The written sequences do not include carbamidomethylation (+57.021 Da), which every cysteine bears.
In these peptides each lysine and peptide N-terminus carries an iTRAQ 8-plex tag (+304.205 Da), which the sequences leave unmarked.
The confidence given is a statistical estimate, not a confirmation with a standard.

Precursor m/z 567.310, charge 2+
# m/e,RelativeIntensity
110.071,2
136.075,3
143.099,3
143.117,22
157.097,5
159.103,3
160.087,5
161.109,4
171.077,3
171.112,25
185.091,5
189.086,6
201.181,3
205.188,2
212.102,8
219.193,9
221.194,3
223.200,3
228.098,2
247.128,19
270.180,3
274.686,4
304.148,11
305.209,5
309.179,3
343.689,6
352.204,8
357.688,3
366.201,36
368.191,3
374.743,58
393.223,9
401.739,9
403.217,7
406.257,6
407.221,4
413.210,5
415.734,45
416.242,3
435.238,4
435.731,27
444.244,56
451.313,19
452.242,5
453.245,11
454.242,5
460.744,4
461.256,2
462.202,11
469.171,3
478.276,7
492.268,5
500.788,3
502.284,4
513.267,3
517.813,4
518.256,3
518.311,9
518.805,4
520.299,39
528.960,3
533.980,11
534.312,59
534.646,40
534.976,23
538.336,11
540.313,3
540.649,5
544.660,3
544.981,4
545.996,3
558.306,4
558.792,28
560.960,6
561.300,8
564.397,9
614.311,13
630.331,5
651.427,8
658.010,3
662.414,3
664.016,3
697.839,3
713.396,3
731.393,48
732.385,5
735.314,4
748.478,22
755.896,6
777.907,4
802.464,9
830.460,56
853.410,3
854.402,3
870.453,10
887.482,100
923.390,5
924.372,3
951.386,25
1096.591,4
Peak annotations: y2 at 247.128 | y3 at 304.148 | y4 at 403.217 | y6 at 614.311 | b1 at 406.257 | b2 at 520.299 | b4 at 731.393 | b5 at 830.460 | b6 at 887.482 | b2-H2O at 502.284 | b6-NH3 at 870.453 | a5 at 802.464 | precursor-NH3^2+ at 558.792 | int(VGL) at 270.180 | int(PNVG) at 368.191 | tag ion at 305.209
Best candidate: TNPNVGLD (0.98)
Modified residues: only the fixed ones
Formula: C41[13C]7H80N13[15N]O17
Theoretical neutral mass: 1132.6031 Da
Share of listed intensity explained: 31%
Cleavages seen: 5 of 7
Protein match: Photosystem II extrinsic protein V (psbV, A0T0C6)
Location: 74-81
Taxon: Phaeodactylum tricornutum
Precursor neutral mass: 1132.605 Da
Residues whose order the peaks leave open: P3-N4, L7-D8

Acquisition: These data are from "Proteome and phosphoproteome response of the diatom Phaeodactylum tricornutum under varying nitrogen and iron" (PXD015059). The origin of the sample is Phaeodactylum tricornutum. Digestion: trypsin. These spectra were measured on LTQ Orbitrap Velos.